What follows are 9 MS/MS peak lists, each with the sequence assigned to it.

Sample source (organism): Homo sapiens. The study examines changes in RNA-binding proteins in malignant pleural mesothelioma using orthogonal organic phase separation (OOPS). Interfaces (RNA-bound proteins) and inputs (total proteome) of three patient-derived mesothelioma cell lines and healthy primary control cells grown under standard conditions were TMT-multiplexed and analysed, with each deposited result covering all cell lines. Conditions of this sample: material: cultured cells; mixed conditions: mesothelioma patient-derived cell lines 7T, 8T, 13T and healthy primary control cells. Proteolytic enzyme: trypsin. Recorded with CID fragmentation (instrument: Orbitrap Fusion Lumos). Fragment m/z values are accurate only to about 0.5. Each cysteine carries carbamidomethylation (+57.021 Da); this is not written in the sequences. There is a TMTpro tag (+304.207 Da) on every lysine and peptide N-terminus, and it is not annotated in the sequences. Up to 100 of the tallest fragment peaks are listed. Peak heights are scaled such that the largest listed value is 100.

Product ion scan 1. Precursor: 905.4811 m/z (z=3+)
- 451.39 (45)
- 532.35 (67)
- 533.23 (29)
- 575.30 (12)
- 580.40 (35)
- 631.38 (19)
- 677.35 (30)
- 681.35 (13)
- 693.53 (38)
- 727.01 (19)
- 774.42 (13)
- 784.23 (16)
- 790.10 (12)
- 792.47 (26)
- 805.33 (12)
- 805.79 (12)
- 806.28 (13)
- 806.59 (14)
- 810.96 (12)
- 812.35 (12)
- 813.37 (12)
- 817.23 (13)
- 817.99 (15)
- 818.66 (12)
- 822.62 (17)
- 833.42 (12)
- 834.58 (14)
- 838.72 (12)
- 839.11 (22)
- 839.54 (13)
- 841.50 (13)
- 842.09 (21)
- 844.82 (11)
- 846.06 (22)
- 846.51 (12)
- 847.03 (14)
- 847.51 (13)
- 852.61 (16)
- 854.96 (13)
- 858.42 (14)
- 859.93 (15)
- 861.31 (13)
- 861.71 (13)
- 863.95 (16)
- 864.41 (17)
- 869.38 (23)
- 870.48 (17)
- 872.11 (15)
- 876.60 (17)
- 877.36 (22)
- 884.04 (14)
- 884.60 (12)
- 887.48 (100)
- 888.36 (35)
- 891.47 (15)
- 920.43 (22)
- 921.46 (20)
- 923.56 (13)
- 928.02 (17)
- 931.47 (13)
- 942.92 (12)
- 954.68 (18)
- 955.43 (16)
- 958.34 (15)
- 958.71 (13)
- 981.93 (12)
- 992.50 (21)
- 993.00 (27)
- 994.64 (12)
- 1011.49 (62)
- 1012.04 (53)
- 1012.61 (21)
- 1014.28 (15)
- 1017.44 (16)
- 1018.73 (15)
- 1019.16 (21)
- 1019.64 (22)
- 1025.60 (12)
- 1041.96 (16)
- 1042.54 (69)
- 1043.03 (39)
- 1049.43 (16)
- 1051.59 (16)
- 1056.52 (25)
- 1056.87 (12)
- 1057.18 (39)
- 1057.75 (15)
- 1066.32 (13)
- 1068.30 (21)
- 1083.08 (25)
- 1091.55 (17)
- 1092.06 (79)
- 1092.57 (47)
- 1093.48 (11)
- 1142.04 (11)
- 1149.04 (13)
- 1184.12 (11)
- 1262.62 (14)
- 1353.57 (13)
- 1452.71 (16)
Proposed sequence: MVMESGDWLVGGDLQVLEK
Confidence: very likely, 90%
Modified residues: only the fixed ones; Calculated mass: 2713.4316 Da; Mass error: -3.7 ppm; Protein: Bifunctional 3'-phosphoadenosine 5'-phosphosulfate synthase 2 (PAPSS2, O95340); Taxon: Homo sapiens; Precursor neutral mass: 2713.421 Da
Fragment annotation: y1 451.39, y2 580.40, b9++ 677.35, y10++ 681.35, y3 693.53, b10++ 727.01, b12++ 784.23, y4 792.47, b13++ 841.50, b5-H2O 864.41, y5 920.43, b16++ 1011.49, b17++ 1068.30, y9 1262.62, b9 1353.57, b10 1452.71

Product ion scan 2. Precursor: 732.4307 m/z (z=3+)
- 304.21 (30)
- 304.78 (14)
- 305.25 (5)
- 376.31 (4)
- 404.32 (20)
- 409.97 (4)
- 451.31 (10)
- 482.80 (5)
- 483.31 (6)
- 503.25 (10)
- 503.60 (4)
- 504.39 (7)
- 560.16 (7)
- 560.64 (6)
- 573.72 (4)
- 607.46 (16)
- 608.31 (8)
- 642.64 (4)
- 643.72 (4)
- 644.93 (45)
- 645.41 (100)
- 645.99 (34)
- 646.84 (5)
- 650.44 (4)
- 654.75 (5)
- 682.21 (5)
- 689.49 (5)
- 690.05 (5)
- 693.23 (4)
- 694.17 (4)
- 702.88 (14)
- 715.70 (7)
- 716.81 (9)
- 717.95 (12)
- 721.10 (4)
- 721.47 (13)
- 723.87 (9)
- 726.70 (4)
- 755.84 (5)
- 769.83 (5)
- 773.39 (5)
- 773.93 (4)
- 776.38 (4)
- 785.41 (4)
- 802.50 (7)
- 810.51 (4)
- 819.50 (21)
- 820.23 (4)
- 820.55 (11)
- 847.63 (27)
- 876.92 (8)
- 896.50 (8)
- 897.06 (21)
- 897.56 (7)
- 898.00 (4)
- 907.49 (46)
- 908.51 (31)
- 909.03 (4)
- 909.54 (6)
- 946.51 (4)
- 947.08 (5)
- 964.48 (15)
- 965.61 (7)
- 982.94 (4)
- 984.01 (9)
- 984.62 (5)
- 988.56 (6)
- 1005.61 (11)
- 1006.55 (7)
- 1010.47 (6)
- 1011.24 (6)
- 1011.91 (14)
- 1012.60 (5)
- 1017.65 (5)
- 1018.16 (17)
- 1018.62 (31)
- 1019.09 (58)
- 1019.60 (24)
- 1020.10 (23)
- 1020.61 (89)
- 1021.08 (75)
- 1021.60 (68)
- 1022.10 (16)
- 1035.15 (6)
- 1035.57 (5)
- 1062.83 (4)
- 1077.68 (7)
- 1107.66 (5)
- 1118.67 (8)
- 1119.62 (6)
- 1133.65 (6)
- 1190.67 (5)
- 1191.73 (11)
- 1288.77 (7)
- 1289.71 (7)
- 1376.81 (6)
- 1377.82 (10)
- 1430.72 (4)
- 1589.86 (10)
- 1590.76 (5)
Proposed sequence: VVFAADGILWPDKR
Confidence: near certain, 99%
Modified residues: only the fixed ones; Calculated mass: 2194.2760 Da; Mass error: -2.6 ppm; Protein: Procollagen-lysine,2-oxoglutarate 5-dioxygenase 2 (PLOD2, O00469); Taxon: Homo sapiens; Precursor neutral mass: 2194.270 Da
Fragment annotation: y2++ 304.21, a1 376.31, b1 404.32, b7++ 482.80, y5++ or b2 503.25, y2 607.46, y2 13C 608.31, y8++ 644.93, b3 650.44, y9++ 702.88, b4 721.47, y11++ 773.39, y4-NH3 802.50, y4 819.50, y13++ 896.50, b6 907.49, b6 13C 908.51, b7-H2O 946.51, b7 964.48, b7 13C 965.61, y5-NH3 988.56, y5 1005.61, y5 13C 1006.55, b13++ 1011.24, b8 1077.68, y6 1118.67, y6 13C 1119.62, b9 1190.67, y8 1288.77, b10 1376.81

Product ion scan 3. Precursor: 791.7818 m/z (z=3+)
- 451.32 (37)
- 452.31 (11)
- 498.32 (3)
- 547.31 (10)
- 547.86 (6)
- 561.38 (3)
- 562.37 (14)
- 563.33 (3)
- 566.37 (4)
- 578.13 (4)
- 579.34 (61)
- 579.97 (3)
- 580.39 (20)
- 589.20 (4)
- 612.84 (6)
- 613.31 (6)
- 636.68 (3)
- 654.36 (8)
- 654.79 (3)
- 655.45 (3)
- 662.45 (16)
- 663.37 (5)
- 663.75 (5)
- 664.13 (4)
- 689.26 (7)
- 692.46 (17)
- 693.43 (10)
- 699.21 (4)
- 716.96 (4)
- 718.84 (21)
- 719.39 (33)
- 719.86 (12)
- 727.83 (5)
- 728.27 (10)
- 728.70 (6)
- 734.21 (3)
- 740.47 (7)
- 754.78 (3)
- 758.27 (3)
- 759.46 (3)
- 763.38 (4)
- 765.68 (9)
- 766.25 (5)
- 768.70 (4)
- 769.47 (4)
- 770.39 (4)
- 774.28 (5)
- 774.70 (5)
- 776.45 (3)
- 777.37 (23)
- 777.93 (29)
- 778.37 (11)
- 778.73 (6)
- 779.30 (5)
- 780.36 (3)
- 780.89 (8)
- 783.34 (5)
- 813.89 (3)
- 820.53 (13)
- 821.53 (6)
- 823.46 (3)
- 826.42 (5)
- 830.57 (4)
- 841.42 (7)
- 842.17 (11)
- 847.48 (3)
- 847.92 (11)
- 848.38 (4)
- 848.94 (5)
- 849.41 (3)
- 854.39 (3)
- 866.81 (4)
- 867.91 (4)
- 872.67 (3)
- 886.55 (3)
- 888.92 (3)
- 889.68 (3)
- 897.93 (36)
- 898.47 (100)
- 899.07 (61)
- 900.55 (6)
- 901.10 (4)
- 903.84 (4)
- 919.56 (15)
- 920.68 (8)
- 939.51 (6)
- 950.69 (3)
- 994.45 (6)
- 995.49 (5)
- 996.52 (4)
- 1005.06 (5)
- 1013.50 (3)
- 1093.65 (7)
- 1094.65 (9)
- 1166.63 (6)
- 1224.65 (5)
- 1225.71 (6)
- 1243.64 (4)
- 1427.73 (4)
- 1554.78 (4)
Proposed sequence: NLYEGLVMTEVQIQK
Confidence: very likely, 90%
Modified residues: only the fixed ones; Calculated mass: 2372.3271 Da; Mass error: -1.5 ppm; Protein: GrpE protein homolog 1, mitochondrial (GRPEL1, Q9HAV7); Taxon: Homo sapiens; Precursor neutral mass: 2372.324 Da
Fragment annotation: y1 451.32, y1 13C 452.31, b7++ 547.31, y2-H2O 561.38, y2-NH3 562.37, y2-NH3 13C 563.33, y2 579.34, b8++ 612.84, b9-H2O++ 654.36, y3 692.46, y3 13C 693.43, b10-H2O++ 718.84, b10++ 728.27, b11++ 777.37, y4 820.53, y4 13C 821.53, b12++ 841.42, b13++ 898.47, y5 919.56, y5 13C 920.68, b6 994.45, b7 1093.65, b8 1224.65

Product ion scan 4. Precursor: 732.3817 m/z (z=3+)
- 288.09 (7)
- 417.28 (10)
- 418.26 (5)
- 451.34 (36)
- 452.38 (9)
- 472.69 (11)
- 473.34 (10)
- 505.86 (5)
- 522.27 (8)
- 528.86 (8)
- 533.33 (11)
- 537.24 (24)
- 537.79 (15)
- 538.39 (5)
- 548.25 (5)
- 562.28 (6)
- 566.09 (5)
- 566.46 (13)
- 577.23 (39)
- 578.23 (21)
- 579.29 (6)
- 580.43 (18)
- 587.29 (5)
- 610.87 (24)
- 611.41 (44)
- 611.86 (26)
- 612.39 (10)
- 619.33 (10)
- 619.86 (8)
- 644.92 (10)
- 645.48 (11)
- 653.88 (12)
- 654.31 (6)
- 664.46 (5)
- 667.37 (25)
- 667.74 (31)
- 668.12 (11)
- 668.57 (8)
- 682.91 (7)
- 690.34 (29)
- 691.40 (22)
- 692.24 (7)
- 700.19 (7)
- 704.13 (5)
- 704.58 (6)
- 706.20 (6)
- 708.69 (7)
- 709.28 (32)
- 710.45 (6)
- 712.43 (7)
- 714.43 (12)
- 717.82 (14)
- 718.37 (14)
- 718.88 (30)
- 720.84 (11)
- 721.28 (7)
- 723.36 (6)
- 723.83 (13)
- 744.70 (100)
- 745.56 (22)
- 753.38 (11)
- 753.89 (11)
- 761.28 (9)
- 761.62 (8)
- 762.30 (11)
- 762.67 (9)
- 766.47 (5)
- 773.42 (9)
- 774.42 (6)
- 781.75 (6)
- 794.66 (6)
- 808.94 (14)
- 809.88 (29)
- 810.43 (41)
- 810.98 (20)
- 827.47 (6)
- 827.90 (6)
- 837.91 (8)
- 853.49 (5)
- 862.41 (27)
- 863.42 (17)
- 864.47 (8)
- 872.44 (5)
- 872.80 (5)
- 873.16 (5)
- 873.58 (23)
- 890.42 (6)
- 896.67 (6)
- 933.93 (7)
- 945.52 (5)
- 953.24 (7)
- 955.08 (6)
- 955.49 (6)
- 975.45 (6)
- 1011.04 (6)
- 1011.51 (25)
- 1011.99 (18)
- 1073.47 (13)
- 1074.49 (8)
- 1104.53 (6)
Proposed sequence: IDPENAEFLTALCELR
Confidence: near certain, 99%
Modified residues: only the fixed ones; Calculated mass: 2194.1265 Da; Mass error: -1.5 ppm; Protein: Interferon-induced protein with tetratricopeptide repeats 5 (IFIT5, Q13325); Taxon: Homo sapiens; Precursor neutral mass: 2194.123 Da
Fragment annotation: y2 288.09, y3 417.28, b2 533.33, y4 577.23, b8++ 610.87, b9++ 667.74, y5 690.34, b10++ 717.82, y12++ 718.88, b11-H2O++ 744.70, b11++ 753.38, y6 761.28, b12++ 810.43, y7 862.41, y7 13C 863.42, b5 873.58, y8 975.45, b15++ 1011.04, b7 1073.47, b7 13C 1074.49

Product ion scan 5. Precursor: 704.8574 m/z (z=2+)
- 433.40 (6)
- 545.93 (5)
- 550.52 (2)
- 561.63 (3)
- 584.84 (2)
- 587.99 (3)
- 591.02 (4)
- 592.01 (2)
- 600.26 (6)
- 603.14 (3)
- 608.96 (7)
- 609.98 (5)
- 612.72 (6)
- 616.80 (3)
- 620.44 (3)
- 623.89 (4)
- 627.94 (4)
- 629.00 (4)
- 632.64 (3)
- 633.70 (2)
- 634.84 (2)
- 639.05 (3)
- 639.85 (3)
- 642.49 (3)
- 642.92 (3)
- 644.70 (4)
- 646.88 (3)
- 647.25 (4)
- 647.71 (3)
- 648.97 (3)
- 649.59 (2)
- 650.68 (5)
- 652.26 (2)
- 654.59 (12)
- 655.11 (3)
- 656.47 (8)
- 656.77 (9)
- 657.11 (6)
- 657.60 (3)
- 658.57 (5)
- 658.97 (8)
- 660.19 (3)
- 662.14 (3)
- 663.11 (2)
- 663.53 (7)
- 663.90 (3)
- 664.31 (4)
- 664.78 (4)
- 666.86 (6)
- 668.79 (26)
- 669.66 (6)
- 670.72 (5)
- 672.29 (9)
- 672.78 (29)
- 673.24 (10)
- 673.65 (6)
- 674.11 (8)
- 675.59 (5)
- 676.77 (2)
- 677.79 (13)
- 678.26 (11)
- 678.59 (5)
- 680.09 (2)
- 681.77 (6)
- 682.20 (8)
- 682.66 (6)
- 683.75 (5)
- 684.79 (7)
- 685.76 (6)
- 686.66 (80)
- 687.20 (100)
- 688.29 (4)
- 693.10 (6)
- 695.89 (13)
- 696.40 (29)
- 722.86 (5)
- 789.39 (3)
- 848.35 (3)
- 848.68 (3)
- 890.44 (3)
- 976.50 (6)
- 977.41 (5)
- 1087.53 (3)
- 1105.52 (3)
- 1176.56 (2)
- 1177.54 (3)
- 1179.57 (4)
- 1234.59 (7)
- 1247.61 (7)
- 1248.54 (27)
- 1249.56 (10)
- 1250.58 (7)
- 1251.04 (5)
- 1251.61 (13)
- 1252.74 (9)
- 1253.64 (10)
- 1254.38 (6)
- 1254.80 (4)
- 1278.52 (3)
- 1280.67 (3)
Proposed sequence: QQNNTSQER
Confidence: very likely, 90%
Modified residues: only the fixed ones; Calculated mass: 1407.7027 Da; Mass error: -1.7 ppm; Protein: E3 ubiquitin-protein ligase Praja-2 (PJA2, O43164); Taxon: Homo sapiens; Precursor neutral mass: 1407.700 Da
Fragment annotation: b1 433.40, precursor-H2O++ 695.89, b4 789.39, y7 848.35, b5 890.44, y8 976.50, b7-H2O 1087.53, b7 1105.52, b8 1234.59

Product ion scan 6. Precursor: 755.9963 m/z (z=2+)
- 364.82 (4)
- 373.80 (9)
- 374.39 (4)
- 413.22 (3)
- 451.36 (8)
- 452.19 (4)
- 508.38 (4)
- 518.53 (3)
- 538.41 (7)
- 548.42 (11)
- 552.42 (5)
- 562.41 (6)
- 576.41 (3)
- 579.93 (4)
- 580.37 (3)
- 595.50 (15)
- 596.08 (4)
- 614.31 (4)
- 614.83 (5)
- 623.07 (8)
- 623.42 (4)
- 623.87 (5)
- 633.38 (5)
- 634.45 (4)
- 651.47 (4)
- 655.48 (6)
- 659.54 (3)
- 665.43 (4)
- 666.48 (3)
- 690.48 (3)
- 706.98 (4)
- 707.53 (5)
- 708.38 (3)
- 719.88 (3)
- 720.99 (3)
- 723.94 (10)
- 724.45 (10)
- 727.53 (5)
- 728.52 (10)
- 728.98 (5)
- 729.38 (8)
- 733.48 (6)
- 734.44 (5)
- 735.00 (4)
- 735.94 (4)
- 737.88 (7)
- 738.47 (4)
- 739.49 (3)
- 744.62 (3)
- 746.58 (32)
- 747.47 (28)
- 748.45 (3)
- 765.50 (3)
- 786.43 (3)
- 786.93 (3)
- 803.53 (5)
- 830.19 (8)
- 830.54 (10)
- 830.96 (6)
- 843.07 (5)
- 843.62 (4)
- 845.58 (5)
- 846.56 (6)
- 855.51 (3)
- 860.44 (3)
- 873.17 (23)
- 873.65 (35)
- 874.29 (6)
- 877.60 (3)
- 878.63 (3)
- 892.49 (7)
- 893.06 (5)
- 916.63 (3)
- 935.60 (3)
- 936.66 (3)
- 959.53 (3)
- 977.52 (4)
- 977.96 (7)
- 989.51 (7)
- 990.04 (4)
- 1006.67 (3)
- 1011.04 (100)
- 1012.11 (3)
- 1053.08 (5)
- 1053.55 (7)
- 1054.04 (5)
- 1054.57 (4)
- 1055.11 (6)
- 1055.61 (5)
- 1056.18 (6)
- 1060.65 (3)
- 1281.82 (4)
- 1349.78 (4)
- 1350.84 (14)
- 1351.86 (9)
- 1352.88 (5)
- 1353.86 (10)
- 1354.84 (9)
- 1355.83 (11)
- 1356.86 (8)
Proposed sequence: IMLAIITK
Confidence: very likely, 85%
Modified residues: only the fixed ones; Calculated mass: 1509.9814 Da; Mass error: -2.2 ppm; Precursor neutral mass: 1509.978 Da
Fragment annotation: y1 451.36, y2 552.42, y3 665.43, b4 733.48, precursor-H2O++ 746.58, b5 846.56, b6 959.53, b7 1060.65

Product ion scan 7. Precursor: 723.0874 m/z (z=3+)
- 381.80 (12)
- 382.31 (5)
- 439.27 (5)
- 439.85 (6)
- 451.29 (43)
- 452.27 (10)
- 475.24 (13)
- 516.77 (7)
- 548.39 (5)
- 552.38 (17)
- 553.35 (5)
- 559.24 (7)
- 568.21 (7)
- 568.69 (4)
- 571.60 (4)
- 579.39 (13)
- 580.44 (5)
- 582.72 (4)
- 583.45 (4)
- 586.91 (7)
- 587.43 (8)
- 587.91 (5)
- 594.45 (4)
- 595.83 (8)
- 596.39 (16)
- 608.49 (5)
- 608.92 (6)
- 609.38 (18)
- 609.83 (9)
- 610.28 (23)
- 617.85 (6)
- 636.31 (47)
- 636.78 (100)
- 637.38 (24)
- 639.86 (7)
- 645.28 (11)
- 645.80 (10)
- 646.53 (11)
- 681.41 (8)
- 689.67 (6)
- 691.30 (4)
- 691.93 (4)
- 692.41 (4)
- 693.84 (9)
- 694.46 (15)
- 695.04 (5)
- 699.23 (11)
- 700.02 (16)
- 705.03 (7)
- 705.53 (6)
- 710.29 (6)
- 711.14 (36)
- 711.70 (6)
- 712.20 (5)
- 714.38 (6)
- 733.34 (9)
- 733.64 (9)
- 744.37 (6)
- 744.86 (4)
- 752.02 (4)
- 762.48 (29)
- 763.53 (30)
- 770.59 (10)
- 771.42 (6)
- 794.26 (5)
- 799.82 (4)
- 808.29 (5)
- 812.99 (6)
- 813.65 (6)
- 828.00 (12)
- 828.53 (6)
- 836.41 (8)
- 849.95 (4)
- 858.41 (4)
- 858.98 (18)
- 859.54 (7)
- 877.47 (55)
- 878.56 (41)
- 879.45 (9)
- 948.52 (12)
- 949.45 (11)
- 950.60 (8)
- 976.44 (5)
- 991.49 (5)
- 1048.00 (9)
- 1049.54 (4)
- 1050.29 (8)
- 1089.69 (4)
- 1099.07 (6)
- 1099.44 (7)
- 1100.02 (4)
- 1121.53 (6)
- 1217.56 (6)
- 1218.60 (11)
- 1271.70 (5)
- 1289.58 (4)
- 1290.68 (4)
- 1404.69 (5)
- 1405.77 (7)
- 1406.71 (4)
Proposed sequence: ISEVLDAGTVDPLTK at M+1
Confidence: very likely, 90%
Not ruled out: LTGWADVSGVLAELK - long shot, 10%
Another sequence also explains some of the peaks.
Modified residues: only the fixed ones; Calculated mass: 2165.2440 Da; Precursor neutral mass: 2166.240 Da (M+1 peak)
Fragment annotation for the leading candidate: y4++ 381.80, y1 451.29, y1 13C 452.27, y2 552.38, y2 13C 553.35, b10-H2O++ 636.31, b10++ 645.28, b11-H2O++ 693.84, b4 733.64, y4 762.48, b5-H2O 828.53, y5-H2O 859.54, y5 877.47, y6 976.44, b8 1089.69, b10 1289.58, b11 1404.69

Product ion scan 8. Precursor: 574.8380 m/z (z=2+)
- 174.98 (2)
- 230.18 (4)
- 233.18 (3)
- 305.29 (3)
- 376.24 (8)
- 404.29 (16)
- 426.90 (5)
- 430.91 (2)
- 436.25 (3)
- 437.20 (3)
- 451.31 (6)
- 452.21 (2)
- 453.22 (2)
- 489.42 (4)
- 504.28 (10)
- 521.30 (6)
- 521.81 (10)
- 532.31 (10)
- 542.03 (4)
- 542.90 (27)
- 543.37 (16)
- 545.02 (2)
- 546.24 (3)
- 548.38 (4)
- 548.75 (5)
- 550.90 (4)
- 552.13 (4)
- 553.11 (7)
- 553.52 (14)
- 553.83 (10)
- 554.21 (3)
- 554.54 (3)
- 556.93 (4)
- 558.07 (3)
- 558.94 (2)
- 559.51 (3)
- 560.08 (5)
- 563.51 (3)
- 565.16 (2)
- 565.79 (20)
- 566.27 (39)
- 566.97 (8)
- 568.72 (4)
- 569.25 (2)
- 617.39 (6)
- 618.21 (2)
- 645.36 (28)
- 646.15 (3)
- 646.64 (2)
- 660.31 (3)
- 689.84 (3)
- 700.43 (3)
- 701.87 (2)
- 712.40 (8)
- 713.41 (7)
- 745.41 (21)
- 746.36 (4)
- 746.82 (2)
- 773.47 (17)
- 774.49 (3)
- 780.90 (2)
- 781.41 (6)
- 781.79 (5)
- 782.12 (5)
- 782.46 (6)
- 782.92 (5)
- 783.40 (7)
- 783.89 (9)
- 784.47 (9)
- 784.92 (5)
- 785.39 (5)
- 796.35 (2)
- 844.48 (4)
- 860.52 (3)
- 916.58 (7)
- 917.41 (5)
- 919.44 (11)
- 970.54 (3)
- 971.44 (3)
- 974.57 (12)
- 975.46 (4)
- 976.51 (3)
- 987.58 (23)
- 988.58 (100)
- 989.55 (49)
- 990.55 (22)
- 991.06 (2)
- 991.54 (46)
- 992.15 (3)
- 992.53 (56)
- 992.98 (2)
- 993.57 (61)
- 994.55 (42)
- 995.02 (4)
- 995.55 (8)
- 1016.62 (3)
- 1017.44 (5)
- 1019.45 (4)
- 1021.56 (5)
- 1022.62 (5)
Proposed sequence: VQIQSNR
Confidence: very likely, 90%
Modified residues: only the fixed ones; Calculated mass: 1147.6634 Da; Mass error: -1.7 ppm; Protein: Microtubule-actin cross-linking factor 1, isoforms 1/2/3/4/5 (MACF1, Q9UPN3); Taxon: Homo sapiens; Precursor neutral mass: 1147.661 Da
Fragment annotation: y3 376.24, b1 404.29, y4 504.28, b2 532.31, precursor-H2O++ 566.27, b3 645.36, y6 745.41, y6 13C 746.36, b4 773.47, b4 13C 774.49, b5 860.52, b6 974.57, b6 13C 975.46

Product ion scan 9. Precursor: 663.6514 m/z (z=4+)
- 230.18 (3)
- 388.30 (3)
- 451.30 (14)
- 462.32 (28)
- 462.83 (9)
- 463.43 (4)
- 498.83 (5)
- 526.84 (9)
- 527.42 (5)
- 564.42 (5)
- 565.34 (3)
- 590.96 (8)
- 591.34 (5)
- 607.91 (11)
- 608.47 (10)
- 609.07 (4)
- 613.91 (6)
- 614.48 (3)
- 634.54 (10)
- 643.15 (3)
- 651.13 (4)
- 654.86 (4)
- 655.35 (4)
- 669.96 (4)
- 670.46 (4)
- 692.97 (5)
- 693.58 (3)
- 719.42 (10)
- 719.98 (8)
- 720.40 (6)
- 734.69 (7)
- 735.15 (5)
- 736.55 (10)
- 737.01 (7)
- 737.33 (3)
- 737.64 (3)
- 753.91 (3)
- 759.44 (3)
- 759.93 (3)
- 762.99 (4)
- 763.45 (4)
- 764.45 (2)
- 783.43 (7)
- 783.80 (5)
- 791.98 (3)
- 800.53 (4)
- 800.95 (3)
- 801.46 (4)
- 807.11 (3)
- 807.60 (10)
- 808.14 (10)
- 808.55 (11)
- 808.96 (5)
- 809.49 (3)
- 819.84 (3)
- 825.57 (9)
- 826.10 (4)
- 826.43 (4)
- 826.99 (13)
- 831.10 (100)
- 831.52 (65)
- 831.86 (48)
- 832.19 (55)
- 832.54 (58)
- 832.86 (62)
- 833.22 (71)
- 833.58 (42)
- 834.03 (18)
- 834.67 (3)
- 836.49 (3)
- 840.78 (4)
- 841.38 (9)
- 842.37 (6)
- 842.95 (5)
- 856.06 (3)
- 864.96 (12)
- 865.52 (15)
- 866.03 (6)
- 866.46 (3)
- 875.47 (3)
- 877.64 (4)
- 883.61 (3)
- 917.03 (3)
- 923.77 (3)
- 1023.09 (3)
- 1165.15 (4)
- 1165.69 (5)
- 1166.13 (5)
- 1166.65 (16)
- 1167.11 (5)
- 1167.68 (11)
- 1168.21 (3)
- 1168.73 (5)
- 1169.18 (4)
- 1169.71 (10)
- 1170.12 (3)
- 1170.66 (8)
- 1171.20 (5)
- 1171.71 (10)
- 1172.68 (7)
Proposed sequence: AKDEQSAVSMLKK
Confidence: very likely, 90%
Modified residues: only the fixed ones; Calculated mass: 2650.5834 Da; Mass error: -2.6 ppm; Protein: Spectrin beta chain, non-erythrocytic 1 (SPTBN1, Q01082); Taxon: Homo sapiens; Precursor neutral mass: 2650.576 Da
Fragment annotation: y1 451.30, b3++ or y7+++ 462.32, b4++ 526.84, y5++ 607.91, b6++ 634.54, b8++ 719.42, y8++ 736.55, b2 808.55, y10++ 864.96, y2 883.61